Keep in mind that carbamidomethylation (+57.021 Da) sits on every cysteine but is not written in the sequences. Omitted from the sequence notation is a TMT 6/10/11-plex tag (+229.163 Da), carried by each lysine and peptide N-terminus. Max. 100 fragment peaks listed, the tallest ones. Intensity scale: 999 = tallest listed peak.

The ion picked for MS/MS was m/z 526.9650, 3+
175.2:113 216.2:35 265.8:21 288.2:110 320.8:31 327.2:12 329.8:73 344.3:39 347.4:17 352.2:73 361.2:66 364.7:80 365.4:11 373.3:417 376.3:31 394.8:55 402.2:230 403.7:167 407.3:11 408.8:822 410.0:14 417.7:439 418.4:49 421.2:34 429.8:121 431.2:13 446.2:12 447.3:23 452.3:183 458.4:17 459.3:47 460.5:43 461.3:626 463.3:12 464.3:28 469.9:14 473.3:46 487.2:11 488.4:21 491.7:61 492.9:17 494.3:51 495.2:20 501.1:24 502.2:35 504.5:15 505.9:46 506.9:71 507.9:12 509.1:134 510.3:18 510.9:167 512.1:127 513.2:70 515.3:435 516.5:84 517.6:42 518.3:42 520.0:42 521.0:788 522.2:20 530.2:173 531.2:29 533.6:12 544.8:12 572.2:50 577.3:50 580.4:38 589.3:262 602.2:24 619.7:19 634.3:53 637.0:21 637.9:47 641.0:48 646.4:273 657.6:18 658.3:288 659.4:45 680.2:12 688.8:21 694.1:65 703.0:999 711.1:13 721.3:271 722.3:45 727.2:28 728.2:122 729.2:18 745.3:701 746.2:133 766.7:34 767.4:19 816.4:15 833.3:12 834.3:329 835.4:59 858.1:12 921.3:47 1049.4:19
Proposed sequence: SFLGSISQQNIR (0.99)
PTMs: only the fixed ones
Formula: C66[13C]4H116N19[15N]O21
Error: +0.2 ppm
Matched intensity: 72%
Protein match: PIH1 domain-containing protein 1 (Pih1d1, Q9CQJ2)
Protein positions: 169-180
Measured neutral mass: 1577.873 Da
Stretches of unproven order: S1-L3
Peak annotations: 703.0 (b11^2+), 408.8 (b6-H2O^2+), 521.0 (precursor-H2O^3+), 745.3 (y6), 461.3 (b7^2+), 417.7 (b6^2+), 373.3 (y6^2+), 834.3 (b6), 658.3 (y5), 646.4 (b10^2+), 721.3 (b5), 589.3 (b9^2+), 402.2 (y3), 452.3 (b7-H2O^2+), 530.2 (y4), 746.2 (y6 iso1), 512.1 (y4-H2O), 728.2 (y6-NH3), 429.8 (y7^2+), 175.2 (y1), 288.2 (y2), 835.4 (b6 iso1), 634.3 (b4), 577.3 (b3), 921.3 (b7), 473.3 (y8^2+), 659.4 (y5 iso1), 722.3 (b5 iso1), 531.2 (y4 iso1), 729.2 (y6-NH3 iso1)

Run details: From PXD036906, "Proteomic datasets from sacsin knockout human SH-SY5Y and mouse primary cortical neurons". The sample was taken from Mus musculus. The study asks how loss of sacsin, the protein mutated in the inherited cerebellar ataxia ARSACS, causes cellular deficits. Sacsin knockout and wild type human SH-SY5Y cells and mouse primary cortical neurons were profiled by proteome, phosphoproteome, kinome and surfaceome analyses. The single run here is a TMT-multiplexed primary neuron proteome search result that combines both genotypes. The digestion used trypsin. Fragmentation: CID. Fragment masses are of low resolution, good to about 0.5 m/z.